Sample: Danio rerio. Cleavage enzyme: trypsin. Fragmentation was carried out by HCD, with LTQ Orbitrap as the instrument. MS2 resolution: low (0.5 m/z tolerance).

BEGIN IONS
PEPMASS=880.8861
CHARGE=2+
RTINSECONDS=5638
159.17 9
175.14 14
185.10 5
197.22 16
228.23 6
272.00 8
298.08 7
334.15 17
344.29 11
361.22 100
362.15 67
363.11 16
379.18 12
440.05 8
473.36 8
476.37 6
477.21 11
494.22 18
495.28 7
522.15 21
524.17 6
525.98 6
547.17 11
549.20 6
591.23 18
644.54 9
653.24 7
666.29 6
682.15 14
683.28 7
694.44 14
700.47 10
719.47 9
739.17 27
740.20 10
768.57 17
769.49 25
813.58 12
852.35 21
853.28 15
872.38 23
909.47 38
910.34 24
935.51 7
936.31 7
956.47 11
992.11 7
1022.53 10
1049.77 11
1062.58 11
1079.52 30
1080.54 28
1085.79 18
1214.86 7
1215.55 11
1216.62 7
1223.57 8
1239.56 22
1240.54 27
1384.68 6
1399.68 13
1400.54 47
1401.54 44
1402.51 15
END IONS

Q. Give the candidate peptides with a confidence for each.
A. [-17.0265]-QLHC[+57.0215]C[+57.0215]GITNFADWR - confident

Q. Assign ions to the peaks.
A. 159.17 immonium W, 175.14 y1+, 197.22 a2+, 334.15 a3+, 344.29 b3-H2O+ or y2-NH3+, 361.22 y2+, 476.37 y3+, 477.21 b8++, 494.22 a4+, 522.15 b4+, 547.17 y4+, 682.15 b5+, 683.28 b5+ isotope, 694.44 y5+, 700.47 y11++, 739.17 b6+, 740.20 b6+ isotope, 852.35 b7+, 853.28 b7+ isotope, 909.47 y7+, 910.34 y7+ isotope, 935.51 b8-H2O+, 1022.53 y8+, 1062.58 y9-NH3+, 1079.52 y9+, 1239.56 y10+, 1399.68 y11+, 1400.54 b12+, 1401.54 b12+ isotope

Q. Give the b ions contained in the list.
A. b4, b5, b6, b7, b8 and b12.

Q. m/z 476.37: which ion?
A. The peak at m/z 476.37 is assigned to y3+, which represents the last 3 residues (DWR), charge 1+.

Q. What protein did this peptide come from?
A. Tetraspanin (tspan3a, Q4V915), residues 144 to 157.

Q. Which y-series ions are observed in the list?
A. y1, y2, y3, y4, y5, y7, y8, y9, y10 and y11.